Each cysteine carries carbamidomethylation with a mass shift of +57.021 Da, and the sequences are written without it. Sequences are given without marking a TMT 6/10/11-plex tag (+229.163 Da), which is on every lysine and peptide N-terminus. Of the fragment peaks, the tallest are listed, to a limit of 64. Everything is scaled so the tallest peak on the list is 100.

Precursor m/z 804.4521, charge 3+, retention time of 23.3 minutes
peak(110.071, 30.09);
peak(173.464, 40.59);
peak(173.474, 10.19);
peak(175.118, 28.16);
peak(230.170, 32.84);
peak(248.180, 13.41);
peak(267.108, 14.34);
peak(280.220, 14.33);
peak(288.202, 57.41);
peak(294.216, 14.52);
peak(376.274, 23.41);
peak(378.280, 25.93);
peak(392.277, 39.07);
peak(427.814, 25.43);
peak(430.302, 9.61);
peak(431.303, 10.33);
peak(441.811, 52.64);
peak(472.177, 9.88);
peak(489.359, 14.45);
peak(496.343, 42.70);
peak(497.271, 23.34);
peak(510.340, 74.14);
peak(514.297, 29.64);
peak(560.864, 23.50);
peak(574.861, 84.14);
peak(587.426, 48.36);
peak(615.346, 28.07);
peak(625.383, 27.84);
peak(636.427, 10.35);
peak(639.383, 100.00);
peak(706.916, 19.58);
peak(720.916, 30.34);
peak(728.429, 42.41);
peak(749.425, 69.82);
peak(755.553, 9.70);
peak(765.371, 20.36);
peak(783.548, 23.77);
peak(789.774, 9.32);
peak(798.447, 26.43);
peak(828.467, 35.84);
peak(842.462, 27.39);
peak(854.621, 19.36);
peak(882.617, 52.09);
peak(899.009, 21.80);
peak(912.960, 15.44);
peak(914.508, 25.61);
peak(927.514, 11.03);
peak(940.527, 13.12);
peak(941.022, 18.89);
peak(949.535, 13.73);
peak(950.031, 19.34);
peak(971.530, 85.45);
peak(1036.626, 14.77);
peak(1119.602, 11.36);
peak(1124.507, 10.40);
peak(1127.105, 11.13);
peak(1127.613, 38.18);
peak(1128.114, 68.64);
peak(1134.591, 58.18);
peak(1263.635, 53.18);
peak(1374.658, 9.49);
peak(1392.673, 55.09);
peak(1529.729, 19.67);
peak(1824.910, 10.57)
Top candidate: KPVVHEEYGWLTPELR
Estimated confidence: 0.99
Alternative assignments: none close
Precursor error: -2.9 ppm
Matched intensity: 72%
Bonds covered: 13 of 15
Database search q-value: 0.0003
From protein: Mannan endo-1,4-beta-mannosidase A (CTHT_0000550, G0RYT9)
Species: Chaetomium thermophilum
Precursor neutral mass: 2410.334 Da
Fragment assignments: 110.07 immonium H, 175.12 y1, 230.17 cleaved tag, 267.11 internal HE, 288.20 y2, 294.22 b1^2+, 392.28 b3^2+, 441.81 b4^2+, 497.27 y4-17, 510.34 b5^2+, 514.30 y4, 574.86 b6^2+, 587.43 b1, 615.35 y5, 639.38 b7^2+, 720.92 b8^2+, 728.43 y6, 749.43 b9^2+, 755.55 a3, 765.37 y12^2+, 783.55 b3, 798.45 precursor-18^3+, 842.46 b10^2+, 854.62 a4, 882.62 b4, 899.01 b11^2+, 912.96 y15^2+, 914.51 y7, 940.53 b12-18^2+, 941.02 b12-17^2+, 949.54 b12^2+, 950.03 b12^2+ M+1, 971.53 y8, 1134.59 y9, 1263.64 y10, 1374.66 y11-18, 1392.67 y11, 1529.73 y12, 1824.91 y15

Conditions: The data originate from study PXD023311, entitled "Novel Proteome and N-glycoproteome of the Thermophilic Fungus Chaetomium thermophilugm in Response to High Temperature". Species: Thermochaetoides thermophila. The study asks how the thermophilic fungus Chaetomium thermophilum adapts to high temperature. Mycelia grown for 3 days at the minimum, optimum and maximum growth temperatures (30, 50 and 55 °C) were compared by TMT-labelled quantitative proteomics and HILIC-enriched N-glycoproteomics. Conditions of this sample: strain: CGMCC 3.17990; material: mycelium; medium: CCM medium; time: 3 days growth; temperature: 30, 50 and 55 °C mixed in one TMT set; fraction: 8. Enzymatic digestion was performed using trypsin. How were the spectra acquired? On Q Exactive Plus, using HCD.